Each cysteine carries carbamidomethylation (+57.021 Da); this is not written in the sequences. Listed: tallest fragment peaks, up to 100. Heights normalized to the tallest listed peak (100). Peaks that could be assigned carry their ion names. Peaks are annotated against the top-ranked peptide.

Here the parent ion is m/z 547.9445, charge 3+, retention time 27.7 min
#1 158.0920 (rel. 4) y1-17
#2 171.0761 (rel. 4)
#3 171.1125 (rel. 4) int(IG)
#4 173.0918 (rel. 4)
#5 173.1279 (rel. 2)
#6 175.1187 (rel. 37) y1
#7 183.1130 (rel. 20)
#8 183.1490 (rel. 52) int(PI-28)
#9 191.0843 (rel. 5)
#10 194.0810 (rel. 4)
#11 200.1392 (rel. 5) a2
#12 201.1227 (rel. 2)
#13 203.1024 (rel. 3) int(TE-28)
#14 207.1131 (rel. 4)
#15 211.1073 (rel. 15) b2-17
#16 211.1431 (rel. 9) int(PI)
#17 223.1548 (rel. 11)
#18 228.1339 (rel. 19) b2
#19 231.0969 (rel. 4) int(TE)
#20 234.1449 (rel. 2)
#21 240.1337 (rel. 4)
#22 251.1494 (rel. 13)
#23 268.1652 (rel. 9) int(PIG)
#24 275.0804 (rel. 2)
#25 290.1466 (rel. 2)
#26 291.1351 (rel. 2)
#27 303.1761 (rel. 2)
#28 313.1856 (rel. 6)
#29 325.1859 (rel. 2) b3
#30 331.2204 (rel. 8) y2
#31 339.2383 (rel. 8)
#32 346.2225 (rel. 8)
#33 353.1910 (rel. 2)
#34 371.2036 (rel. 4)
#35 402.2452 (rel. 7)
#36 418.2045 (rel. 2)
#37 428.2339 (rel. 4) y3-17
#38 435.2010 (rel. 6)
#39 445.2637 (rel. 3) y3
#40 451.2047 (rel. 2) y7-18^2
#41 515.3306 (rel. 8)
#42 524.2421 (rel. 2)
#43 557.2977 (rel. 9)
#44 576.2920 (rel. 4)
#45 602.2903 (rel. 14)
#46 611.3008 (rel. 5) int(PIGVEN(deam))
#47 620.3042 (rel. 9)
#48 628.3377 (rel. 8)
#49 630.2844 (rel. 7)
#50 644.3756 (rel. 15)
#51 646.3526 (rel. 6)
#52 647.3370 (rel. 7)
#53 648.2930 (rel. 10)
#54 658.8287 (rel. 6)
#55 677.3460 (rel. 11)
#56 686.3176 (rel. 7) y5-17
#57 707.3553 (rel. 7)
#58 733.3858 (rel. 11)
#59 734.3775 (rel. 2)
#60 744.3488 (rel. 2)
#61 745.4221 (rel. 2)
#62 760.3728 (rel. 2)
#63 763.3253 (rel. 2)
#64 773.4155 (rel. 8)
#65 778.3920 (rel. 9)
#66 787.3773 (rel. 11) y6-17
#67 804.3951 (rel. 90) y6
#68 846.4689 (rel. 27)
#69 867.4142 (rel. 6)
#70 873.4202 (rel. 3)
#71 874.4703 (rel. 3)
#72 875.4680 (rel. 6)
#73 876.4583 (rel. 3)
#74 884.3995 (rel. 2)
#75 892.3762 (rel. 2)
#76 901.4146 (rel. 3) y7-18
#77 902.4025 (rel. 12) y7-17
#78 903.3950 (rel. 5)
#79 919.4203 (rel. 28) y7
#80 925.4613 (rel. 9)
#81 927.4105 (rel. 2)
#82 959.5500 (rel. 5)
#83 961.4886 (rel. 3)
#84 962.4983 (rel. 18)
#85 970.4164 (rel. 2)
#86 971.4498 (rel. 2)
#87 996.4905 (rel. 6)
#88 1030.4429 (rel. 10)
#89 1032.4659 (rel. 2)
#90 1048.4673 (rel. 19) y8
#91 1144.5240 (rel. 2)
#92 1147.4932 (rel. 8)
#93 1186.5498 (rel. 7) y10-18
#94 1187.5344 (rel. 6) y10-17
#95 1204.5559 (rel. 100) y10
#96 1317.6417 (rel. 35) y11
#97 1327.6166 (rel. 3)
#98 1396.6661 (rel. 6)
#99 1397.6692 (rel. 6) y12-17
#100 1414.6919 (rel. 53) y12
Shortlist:
- LNPIGVEN(deam)TEENRR	99%
Mods: deamidation on N8 | Molecular formula: C67H112N22O26 | Calculated monoisotopic mass: 1640.8118 Da | Mass error: -0.1 ppm | Explained intensity: 57% | Cleavages seen: 9 of 13 | Measured neutral mass: 1640.812 Da | Stretches of unproven order: L1-N2, G5-V6, T9-E11

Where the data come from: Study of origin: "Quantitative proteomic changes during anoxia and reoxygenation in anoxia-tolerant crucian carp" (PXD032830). Recorded for this sample: organism: Carassius carassius. Enzymatic digestion was performed using trypsin. Measured on Q Exactive.